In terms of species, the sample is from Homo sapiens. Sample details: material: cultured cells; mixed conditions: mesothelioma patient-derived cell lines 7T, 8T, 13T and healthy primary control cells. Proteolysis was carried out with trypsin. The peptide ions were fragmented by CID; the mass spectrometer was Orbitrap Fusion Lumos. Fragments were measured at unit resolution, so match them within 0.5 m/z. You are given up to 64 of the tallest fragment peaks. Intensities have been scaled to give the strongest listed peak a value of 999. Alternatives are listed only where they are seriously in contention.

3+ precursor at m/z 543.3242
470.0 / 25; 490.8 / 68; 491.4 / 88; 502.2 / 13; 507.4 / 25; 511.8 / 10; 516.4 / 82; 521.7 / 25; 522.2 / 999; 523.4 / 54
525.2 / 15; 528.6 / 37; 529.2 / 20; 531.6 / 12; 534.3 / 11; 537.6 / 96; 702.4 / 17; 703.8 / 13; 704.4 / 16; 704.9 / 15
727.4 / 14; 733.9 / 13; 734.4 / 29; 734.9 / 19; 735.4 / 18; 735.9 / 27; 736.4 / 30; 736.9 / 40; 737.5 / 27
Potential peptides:
1. [TMTpro]-K[TMTpro]GM[Oxidation]TGRPTR	favoured, 65%
Fragment ions:
470.0 / 25 <n/a>; 490.8 / 68 <n/a>; 491.4 / 88 <n/a>; 502.2 / 13 <n/a>; 507.4 / 25 <n/a>; 511.8 / 10 <n/a>; 516.4 / 82 <n/a>; 521.7 / 25 <n/a>; 522.2 / 999 <b4++>; 523.4 / 54 <n/a>
525.2 / 15 <n/a>; 528.6 / 37 <n/a>; 529.2 / 20 <y4>; 531.6 / 12 <n/a>; 534.3 / 11 <n/a>; 537.6 / 96 <precursor-H2O+++>; 702.4 / 17 <n/a>; 703.8 / 13 <n/a>; 704.4 / 16 <n/a>; 704.9 / 15 <n/a>
727.4 / 14 <n/a>; 733.9 / 13 <n/a>; 734.4 / 29 <n/a>; 734.9 / 19 <n/a>; 735.4 / 18 <n/a>; 735.9 / 27 <n/a>; 736.4 / 30 <n/a>; 736.9 / 40 <n/a>; 737.5 / 27 <n/a>